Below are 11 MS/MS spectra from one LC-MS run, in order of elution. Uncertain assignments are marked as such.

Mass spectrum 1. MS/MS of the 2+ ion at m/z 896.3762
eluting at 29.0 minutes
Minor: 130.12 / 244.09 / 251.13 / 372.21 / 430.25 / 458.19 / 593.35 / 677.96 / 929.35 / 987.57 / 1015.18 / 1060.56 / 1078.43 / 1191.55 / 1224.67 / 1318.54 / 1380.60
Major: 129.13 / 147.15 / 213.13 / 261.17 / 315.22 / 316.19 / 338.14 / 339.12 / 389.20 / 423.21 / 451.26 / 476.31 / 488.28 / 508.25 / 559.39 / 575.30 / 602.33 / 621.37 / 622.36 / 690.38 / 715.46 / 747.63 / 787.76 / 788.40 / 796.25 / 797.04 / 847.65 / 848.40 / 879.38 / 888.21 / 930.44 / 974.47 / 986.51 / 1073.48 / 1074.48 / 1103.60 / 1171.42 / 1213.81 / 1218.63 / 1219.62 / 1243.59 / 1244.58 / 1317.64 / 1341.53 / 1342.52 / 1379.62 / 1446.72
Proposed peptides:
1. AEHLGLSGADS(ph)DEDPAK (confidence 55%)
2. AEHLGLS(ph)GADSDEDPAK (confidence 40%)
Positional isomers that this scan does not fully resolve.
Fragment annotation (first sequence): 147.15 is y1; 315.22 is y3; 430.25 is y4; 559.39 is y5; 1171.42 is y11; 1341.53 is y13; 338.14 is b3; 451.26 is b4; 508.25 is b5; 621.37 is b6; 476.31 is b10^2; 787.76 is b15^2; 129.13 is y1-H2O; 929.35 is y9-H3PO4; 986.51 is y10-H3PO4; 1073.48 is y11-H3PO4; 1243.59 is y13-H3PO4; 747.63 is y15-H3PO4^2; 690.38 is b7-H2O; 1379.62 is b14-H3PO4; 423.21 is a4; 593.35 is a6; 847.65 is precursor-H3PO4^2; 888.21 is precursor-NH3^2; 987.57 is y10-H3PO4 iso1; 1074.48 is y11-H3PO4 iso1; 1244.58 is y13-H3PO4 iso1; 1342.52 is y13 iso1; 1380.60 is b14-H3PO4 iso1

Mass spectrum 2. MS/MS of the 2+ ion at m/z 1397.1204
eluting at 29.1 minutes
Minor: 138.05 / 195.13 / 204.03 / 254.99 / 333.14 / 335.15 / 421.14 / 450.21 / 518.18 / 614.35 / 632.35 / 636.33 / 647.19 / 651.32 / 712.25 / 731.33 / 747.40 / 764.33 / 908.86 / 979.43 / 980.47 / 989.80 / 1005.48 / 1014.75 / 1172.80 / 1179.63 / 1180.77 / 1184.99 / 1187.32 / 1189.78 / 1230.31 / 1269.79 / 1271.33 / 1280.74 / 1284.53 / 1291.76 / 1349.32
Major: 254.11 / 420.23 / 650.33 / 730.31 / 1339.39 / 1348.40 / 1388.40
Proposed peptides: no peptide assigned

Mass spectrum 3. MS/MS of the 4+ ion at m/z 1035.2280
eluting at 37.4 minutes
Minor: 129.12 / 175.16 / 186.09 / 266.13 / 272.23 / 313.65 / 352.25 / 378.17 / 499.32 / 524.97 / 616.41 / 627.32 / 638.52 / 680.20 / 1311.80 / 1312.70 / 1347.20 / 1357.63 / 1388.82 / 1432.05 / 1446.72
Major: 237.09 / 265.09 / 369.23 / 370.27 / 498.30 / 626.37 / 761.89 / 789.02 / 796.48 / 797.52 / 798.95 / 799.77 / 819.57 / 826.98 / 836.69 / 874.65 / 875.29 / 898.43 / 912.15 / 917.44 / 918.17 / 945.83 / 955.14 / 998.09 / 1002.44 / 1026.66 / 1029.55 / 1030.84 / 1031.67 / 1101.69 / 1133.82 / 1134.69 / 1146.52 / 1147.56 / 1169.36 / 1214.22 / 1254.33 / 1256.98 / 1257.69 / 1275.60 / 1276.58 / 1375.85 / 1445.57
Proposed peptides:
1. TYLQQHEETPASHEKEGYHQLNAGIEGCCSGIQEPPR via the M+1 peak (confidence 85%)
2. none of these (confidence 15%)
Fragment annotation: 175.16 is y1; 272.23 is y2; 369.23 is y3; 498.30 is y4; 626.37 is y5; 313.65 is y5^2; 796.48 is y7; 1146.52 is y11; 1275.60 is y12; 638.52 is y12^2; 1388.82 is y13; 1445.57 is y14; 918.17 is y25^3; 265.09 is b2; 378.17 is b3; 1029.55 is b8; 761.89 is b13^2; 798.95 is b20^3; 1254.33 is b21^2; 836.69 is b21^3; 874.65 is b22^3; 898.43 is b23^3; 917.44 is b24^3; 1432.05 is b25^2; 998.09 is b26^3; 1214.22 is b33^3; 1256.98 is b34^3; 352.25 is y3-NH3; 616.41 is b5-H2O; 237.09 is a2; 1357.63 is a12; 955.14 is b16^2 or b25^3; 1133.82 is b19^2 or b31^3; 1030.84 is precursor-H2O^4; 370.27 is y3 iso1; 499.32 is y4 iso1; 627.32 is y5 iso1; 797.52 is y7 iso1; 1147.56 is y11 iso1; 1276.58 is y12 iso1; 1446.72 is y14 iso1

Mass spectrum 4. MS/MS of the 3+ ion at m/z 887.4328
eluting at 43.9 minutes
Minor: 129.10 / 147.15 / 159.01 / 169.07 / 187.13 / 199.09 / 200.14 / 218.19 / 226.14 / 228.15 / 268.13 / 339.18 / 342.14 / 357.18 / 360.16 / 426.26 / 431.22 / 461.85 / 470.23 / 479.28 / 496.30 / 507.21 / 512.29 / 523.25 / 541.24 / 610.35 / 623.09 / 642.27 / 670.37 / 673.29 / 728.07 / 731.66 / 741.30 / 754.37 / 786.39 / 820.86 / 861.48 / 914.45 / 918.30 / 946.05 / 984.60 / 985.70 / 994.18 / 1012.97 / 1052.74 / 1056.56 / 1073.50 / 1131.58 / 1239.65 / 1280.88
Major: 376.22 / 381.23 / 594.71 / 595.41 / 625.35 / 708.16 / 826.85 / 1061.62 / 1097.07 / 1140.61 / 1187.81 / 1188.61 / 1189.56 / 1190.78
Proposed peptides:
1. VSVNGTDQSENINIPDDTEDLKQK via the M+1 peak (confidence 85%)
2. none of these (confidence 15%)
Fragment annotation: 147.15 is y1; 861.48 is y7; 1188.61 is y10; 594.71 is y10^2; 708.16 is y12^2; 994.18 is y17^2; 1187.81 is y21^2; 1280.88 is y23^2; 187.13 is b2; 673.29 is b7; 1131.58 is b11; 1073.50 is y9-H2O; 169.07 is b2-H2O; 268.13 is b3-H2O; 541.24 is b6-NH3; 1189.56 is y10 iso1

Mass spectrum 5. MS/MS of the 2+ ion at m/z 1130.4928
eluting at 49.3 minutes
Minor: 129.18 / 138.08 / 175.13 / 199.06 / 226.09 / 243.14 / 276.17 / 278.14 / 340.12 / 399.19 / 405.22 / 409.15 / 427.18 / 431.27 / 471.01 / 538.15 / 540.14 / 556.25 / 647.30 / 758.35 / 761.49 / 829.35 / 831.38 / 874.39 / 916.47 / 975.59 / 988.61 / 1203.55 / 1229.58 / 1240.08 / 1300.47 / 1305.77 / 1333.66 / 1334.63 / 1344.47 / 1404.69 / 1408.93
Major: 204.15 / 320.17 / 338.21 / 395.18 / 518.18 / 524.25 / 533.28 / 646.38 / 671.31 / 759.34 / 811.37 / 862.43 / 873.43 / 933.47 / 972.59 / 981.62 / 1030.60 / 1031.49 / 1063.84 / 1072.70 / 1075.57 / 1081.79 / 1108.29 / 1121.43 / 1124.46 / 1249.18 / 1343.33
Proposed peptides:
1. SLHGEFSASDSS(ph)LTDIQETR (confidence 60%)
2. SLHGEFSASDS(ph)SLTDIQETR (confidence 35%)
Positional isomers that this scan does not fully resolve.
Fragment annotation (first sequence): 175.13 is y1; 276.17 is y2; 405.22 is y3; 533.28 is y4; 646.38 is y5; 761.49 is y6; 862.43 is y7; 975.59 is y8; 1229.58 is y10; 933.47 is y16^2; 1030.60 is y18^2; 338.21 is b3; 395.18 is b4; 524.25 is b5; 671.31 is b6; 758.35 is b7; 829.35 is b8; 916.47 is b9; 1031.49 is b10; 1124.46 is y9-H2O; 1333.66 is y12-H3PO4; 1404.69 is y13-H3PO4; 981.62 is y18-H3PO4^2; 320.17 is b3-H2O; 811.37 is b8-H2O; 1300.47 is b13-H3PO4; 1081.79 is precursor-H3PO4^2; 1121.43 is precursor-H2O^2; 647.30 is y5 iso1; 1334.63 is y12-H3PO4 iso1

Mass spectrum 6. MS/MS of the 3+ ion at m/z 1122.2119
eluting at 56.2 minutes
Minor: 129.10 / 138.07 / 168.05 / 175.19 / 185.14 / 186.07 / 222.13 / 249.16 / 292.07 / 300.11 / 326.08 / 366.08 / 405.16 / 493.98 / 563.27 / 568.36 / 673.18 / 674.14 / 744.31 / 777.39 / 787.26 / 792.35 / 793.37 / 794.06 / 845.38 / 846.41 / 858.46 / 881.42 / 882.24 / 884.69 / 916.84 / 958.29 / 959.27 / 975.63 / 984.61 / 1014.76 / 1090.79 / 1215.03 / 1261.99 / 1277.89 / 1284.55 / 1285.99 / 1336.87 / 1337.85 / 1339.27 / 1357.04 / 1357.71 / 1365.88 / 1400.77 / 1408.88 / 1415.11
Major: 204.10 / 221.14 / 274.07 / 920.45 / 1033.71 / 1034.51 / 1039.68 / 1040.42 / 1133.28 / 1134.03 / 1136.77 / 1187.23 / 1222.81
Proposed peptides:
1. TFPSDSGTQATPDLLKGQQELTQQTNEETAK via the M+1 peak (confidence 75%)
2. none of these (confidence 25%)
Fragment annotation: 792.35 is y7; 920.45 is y8; 1336.87 is y24^2; 1408.88 is y26^2; 249.16 is b2; 793.37 is b8; 1222.81 is b23^2; 129.10 is y1-H2O; 221.14 is a2

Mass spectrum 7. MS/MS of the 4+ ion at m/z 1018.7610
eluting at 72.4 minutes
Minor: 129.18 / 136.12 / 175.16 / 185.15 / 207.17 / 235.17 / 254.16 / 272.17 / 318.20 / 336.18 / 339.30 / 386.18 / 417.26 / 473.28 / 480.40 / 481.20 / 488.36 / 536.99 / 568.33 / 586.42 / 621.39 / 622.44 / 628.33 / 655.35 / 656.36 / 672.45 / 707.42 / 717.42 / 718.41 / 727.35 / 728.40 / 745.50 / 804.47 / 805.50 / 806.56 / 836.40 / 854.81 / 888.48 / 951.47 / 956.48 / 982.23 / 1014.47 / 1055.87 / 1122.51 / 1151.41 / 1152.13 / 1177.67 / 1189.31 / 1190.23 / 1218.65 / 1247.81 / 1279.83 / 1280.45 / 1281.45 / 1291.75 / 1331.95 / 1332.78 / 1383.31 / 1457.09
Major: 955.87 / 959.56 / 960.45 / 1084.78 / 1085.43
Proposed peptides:
1. FSPSSNSISSTSNLTPTFRPSSSIQQMEIPLKPAYDR via the M+1 peak (confidence 85%)
2. none of these (confidence 15%)
Fragment annotation: 175.16 is y1; 621.39 is y5; 959.56 is y8; 480.40 is y8^2; 536.99 is y9^2; 982.23 is y17^2; 1281.45 is y22^2; 1331.95 is y23^2; 1055.87 is y28^3; 1084.78 is y29^3; 1122.51 is y30^3; 235.17 is b2; 207.17 is a2; 854.81 is y22^3 or b17^2; 136.12 is imm(Y); 622.44 is y5 iso1

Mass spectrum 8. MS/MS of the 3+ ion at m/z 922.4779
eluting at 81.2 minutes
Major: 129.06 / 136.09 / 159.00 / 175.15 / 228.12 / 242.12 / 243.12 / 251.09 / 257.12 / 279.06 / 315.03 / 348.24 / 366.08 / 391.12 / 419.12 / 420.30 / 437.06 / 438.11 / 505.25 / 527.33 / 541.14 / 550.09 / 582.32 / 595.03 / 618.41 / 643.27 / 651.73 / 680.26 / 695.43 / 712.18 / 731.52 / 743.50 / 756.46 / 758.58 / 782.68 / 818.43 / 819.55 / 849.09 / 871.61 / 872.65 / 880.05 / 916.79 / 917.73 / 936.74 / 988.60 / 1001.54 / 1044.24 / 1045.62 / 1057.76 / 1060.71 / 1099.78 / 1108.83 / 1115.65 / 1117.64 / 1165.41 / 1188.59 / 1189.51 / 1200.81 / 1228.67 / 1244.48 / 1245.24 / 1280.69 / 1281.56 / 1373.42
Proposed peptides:
1. AVLQEKTECLIQQYEAVSLLNSER via the M+1 peak (confidence 95%)
Fragment annotation: 175.15 is y1; 391.12 is y3; 505.25 is y4; 618.41 is y5; 731.52 is y6; 818.43 is y7; 988.60 is y9; 1117.64 is y10; 1280.69 is y11; 1115.65 is b10; 1228.67 is b11; 880.05 is b15-H2O^2; 136.09 is imm(Y); 1281.56 is y11 iso1

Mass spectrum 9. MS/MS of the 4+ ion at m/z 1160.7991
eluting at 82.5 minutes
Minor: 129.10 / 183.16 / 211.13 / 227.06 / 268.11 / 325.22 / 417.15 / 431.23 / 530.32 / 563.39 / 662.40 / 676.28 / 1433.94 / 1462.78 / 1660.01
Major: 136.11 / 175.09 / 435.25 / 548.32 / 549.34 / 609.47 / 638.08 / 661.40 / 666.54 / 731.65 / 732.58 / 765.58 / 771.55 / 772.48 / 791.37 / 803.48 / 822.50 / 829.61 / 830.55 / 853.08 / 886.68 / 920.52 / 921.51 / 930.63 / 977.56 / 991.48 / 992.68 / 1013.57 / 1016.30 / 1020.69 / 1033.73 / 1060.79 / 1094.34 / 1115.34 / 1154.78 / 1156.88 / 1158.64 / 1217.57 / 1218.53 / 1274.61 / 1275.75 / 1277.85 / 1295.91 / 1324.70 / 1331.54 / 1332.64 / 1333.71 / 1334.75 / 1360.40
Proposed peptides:
1. ENQEVVRSSEEQN(deam)LESLITFKEESQYPLGGPEAEDQMLER via the M+1 peak (confidence 45%)
2. EN(deam)QEVVRSSEEQNLESLITFKEESQYPLGGPEAEDQMLER via the M+1 peak (confidence 20%)
3. ENQEVVRSSEEQ(deam)NLESLITFKEESQYPLGGPEAEDQMLER via the M+1 peak (confidence 10%)
4. ENQEVVRSSEEQNLESLITFKEESQYPLGGPEAEDQMLER via the M+2 peak (confidence 5%)
5. none of these (confidence 20%)
A deamidated peptide is hard to tell from a heavier isotope of the unmodified one.
Fragment annotation (first sequence): 175.09 is y1; 417.15 is y3; 548.32 is y4; 676.28 is y5; 791.37 is y6; 920.52 is y7; 991.48 is y8; 1217.57 is y10; 609.47 is y10^2; 1274.61 is y11; 638.08 is y11^2; 1331.54 is y12; 666.54 is y12^2; 771.55 is y14^2; 853.08 is y15^2; 1277.85 is y22^2; 822.50 is b14^2; 930.63 is b16^2; 1094.34 is b19^2; 1033.73 is b26^3; 530.32 is y4-H2O; 227.06 is b2-NH3; 1158.64 is b10 or b20-H2O^2; 136.11 is imm(Y); 1218.53 is y10 iso1; 1275.75 is y11 iso1; 1332.64 is y12 iso1

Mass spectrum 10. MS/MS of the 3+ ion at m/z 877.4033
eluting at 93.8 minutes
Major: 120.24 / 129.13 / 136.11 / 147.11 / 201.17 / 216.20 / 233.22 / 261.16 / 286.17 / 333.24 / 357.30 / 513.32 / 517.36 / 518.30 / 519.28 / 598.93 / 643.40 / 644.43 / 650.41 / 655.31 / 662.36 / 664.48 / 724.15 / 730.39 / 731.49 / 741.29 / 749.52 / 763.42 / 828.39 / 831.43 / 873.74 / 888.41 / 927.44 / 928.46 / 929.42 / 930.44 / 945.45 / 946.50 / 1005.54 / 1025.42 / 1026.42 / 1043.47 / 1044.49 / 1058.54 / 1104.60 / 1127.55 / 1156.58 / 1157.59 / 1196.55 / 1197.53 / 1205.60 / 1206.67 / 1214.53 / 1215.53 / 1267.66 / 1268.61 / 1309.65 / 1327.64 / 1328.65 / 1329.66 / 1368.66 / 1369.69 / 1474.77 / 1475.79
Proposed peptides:
1. YFDVHPEPAASLFLNTSGS(ph)PSWK (confidence 95%)
Fragment annotation: 147.11 is y1; 333.24 is y2; 517.36 is y4; 741.29 is y6; 828.39 is y7; 929.42 is y8; 1043.47 is y9; 1156.58 is y10; 662.36 is b5; 888.41 is b7; 1127.55 is b10; 1214.53 is b11; 1327.64 is b12; 664.48 is b12^2; 1474.77 is b13; 129.13 is y1-H2O; 643.40 is y6-H3PO4; 730.39 is y7-H3PO4; 831.43 is y8-H3PO4; 1025.42 is y9-H2O; 1058.54 is y10-H3PO4; 1205.60 is y11-H3PO4; 927.44 is y17-H2O^2; 598.93 is b11-H2O^2; 1309.65 is b12-H2O; 655.31 is b12-H2O^2; 945.45 is y9-H3PO4 or b17^2; 120.24 is imm(F); 136.11 is imm(Y); 518.30 is y4 iso1; 731.49 is y7-H3PO4 iso1; 930.44 is y8 iso1; 1044.49 is y9 iso1; 1157.59 is y10 iso1; 1206.67 is y11-H3PO4 iso1; 1215.53 is b11 iso1; 1328.65 is b12 iso1; 1475.79 is b13 iso1

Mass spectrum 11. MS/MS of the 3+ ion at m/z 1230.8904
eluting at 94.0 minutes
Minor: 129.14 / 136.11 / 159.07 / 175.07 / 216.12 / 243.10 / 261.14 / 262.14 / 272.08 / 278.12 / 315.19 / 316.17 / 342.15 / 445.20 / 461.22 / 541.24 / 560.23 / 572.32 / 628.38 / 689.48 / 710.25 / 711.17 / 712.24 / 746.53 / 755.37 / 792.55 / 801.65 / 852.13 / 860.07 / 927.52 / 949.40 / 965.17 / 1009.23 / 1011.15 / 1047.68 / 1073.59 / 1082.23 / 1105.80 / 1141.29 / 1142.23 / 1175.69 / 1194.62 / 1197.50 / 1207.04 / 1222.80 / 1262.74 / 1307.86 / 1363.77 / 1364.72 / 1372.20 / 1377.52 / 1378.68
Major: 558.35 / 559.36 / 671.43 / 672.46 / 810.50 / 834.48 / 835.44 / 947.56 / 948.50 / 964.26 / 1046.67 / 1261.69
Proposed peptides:
1. QGMSHGELSSEAYNQVWEECYSQVLYLPAQSR via the M+1 peak (confidence 60%)
2. QGMSHGELSSEAYNQVWEECYSQ(deam)VLYLPAQSR (confidence 20%)
3. none of these (confidence 20%)
A deamidated peptide is hard to tell from a heavier isotope of the unmodified one.
Fragment annotation (first sequence): 175.07 is y1; 262.14 is y2; 461.22 is y4; 558.35 is y5; 671.43 is y6; 834.48 is y7; 947.56 is y8; 1046.67 is y9; 1261.69 is y11; 541.24 is b5; 927.52 is b9; 572.32 is b11^2; 1377.52 is b13; 689.48 is b13^2; 746.53 is b14^2; 810.50 is b15^2; 860.07 is b16^2; 1082.23 is b19^2; 1372.20 is b24^2; 710.25 is b7-NH3; 1197.50 is b12-NH3; 136.11 is imm(Y); 559.36 is y5 iso1; 672.46 is y6 iso1; 835.44 is y7 iso1; 948.50 is y8 iso1; 1047.68 is y9 iso1; 1262.74 is y11 iso1; 1378.68 is b13 iso1

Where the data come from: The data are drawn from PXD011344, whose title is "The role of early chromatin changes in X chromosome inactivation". Species of origin: Mus musculus. Recorded for this sample: strain: TX1072 female embryonic stem cell line or derived clone; material: embryonic stem cell nuclear extract; extract: anti-FLAG immunoprecipitation, on-bead digest. Digestion of the proteins employed trypsin. Run on Orbitrap Fusion, fragmented with HCD. Fragment masses are of low resolution, good to about 0.5 m/z.